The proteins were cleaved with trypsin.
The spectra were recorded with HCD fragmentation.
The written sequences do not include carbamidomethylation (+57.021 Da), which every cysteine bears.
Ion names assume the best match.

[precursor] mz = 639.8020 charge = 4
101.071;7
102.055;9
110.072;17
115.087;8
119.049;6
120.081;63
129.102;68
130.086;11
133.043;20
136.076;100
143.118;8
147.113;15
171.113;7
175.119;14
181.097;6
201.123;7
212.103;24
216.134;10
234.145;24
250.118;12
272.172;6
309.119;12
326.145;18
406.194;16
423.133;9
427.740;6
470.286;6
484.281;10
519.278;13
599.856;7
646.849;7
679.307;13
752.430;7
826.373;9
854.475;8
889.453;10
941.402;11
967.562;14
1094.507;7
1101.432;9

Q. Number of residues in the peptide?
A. Residue count: 23.

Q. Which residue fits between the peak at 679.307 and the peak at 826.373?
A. The distance between the peaks is 147.066, which fits the residue mass of phenylalanine (F), 147.068.

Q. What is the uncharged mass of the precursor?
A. 2555.179 Da, obtained as 4 × (m/z − 1.00728).

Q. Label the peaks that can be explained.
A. 120.081 [immonium F]; 129.102 [y1-H2O]; 130.086 [y1-NH3]; 133.043 [immonium C(cam)]; 136.076 [immonium Y]; 143.118 [int. GL-CO]; 147.113 [y1]; 171.113 [int. GL]; 212.103 [int. PN]; 216.134 [b2]; 234.145 [y2]; 326.145 [int. PNN]; 406.194 [y4]; 423.133 [int. CDF]; 427.740 [b9^2]; 484.281 [b10^2]; 519.278 [y5]; 646.849 [b13^2]; 679.307 [y6]; 826.373 [y7]; 854.475 [b9]; 941.402 [y8]; 967.562 [b10]; 1101.432 [y9]

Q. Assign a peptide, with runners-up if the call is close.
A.
* SKKGPDGLALPNNYCDFCLGDSK: 0.99

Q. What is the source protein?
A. Zinc finger protein ubi-d4 (DPF2, Q92785), residues 259 to 281.

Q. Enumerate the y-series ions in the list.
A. y1, y2, y4, y5, y6, y7, y8 and y9.

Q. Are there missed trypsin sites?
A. No cut occurred after K2 and K3, so the count is 2.